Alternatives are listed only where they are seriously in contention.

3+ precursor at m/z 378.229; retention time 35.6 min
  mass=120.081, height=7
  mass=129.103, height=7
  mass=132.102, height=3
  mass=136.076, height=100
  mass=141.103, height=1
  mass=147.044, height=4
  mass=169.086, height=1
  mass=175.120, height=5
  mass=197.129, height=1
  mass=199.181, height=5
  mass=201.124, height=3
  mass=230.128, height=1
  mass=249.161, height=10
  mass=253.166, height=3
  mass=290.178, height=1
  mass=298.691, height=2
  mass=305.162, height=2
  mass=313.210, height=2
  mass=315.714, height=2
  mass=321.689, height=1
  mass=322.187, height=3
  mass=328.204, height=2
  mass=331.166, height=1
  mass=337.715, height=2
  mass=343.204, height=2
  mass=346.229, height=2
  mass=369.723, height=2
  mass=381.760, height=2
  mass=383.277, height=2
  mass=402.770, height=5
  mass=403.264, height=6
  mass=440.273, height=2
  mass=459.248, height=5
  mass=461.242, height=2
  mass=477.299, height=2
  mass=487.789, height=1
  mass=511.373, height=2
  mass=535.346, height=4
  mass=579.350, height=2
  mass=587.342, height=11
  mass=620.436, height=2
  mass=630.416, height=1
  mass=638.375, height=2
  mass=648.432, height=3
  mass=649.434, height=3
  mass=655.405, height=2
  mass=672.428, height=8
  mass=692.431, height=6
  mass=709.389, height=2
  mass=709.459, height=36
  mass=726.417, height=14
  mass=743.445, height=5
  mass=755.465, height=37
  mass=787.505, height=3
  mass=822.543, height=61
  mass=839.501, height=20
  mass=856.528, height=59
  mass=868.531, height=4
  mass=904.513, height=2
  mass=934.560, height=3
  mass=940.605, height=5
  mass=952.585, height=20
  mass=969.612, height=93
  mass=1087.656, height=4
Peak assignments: 322.187: y2 +RF; 459.248: y3 +H; 230.128: y3(2+); 587.342: y4 +K; 743.445: y5 +R; 856.528: y6 +I; 969.612: y7 +L; 305.162: y2-NH3; 726.417: y5-NH3; 839.501: y6-NH3; 952.585: y7-NH3; 249.161: a2; 383.277: int(LIR); 511.373: int(LIRK); 535.346: int(IRKH); 120.081: F immonium; 136.076: Y immonium
Sequence: YLIRKHRF
Posterior probability: 0.99
Modifications: none; Molecular formula: C54H85N17O10; Calculated monoisotopic mass: 1131.6665 Da; Intensity explained: 58%; Bonds covered: 6 of 7; Protein: Muskelin (MKLN1, Q9UL63); Position in protein: 637-644; Observed mass: 1131.665 Da; Order not fixed by the main ion series: R7-F8

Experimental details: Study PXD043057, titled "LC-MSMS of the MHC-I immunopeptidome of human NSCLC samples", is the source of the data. The origin of the sample is Homo sapiens. Sample conditions: material: lung tumor tissue; clinical group: non-small cell lung carcinoma; extract: MHC class I immunoprecipitation (W6/32), eluted peptides. Digestion: none; peptides measured without protease treatment. Run on orbitrap.